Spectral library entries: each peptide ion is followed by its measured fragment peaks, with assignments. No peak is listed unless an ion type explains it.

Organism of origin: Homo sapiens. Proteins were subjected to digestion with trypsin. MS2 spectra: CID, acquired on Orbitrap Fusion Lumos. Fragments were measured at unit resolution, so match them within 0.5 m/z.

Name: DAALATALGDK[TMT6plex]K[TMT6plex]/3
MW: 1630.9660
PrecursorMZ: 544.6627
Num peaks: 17
258.10 16 b3
367.25 21 y2^2
376.25 56 y1
424.84 53 y3^2
442.21 17 b5
509.89 71 y5^2
538.65 47 precursor-H2O^3
595.99 67 y7^2
614.22 18 b7
628.94 100 b11^2
631.34 64 y8^2
687.91 12 y9^2
709.39 8 b8-H2O
723.52 5 y10^2
727.39 49 b8
728.32 11 b8 iso1
784.39 15 b9
Probability correct: 99%